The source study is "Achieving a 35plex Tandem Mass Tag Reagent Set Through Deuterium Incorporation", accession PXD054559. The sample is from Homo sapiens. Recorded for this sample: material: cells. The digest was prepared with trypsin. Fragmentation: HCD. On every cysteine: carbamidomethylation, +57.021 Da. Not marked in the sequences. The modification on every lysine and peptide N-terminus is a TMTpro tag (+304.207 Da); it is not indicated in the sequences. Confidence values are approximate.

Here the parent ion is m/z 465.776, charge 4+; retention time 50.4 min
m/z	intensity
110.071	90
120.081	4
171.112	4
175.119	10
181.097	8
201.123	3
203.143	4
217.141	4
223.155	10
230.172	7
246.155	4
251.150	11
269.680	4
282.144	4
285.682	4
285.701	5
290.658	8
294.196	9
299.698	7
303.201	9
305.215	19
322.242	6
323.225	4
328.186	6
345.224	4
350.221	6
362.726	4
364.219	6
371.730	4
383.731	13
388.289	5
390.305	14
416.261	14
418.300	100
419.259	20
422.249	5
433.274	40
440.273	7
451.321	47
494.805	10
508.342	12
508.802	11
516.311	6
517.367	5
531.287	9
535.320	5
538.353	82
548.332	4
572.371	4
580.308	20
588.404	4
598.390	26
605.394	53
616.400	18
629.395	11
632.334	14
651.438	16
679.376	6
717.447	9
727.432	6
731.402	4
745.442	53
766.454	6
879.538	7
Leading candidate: NPLHLHLVTDAVAR [0.99]
Mods: only the fixed ones | Molecular formula: C77[13C]7H139N23[15N]2O22 | Theoretical neutral mass: 1859.0702 Da | Matched intensity: 27% | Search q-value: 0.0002 | Protein: Xylosyl- and glucuronyltransferase LARGE2 (LARGE2, Q8N3Y3) | Organism: Homo sapiens | Observed mass: 1859.075 Da | Residues the ladder does not order: none
Peak annotations:
y_1: 175.119
y_2: 246.155
y_3: 345.224
y_4: 416.261
y_5: 531.287
y_6: 632.334
y_7: 731.402
b_1: 419.259
b_2: 516.311
b_3: 629.395
b_4: 766.454
b_4^2: 383.731
b_5: 879.538
b_5^2: 440.273
b_6^2: 508.802
internal HLV: 350.221
immonium H: 110.071
whole tag: 305.215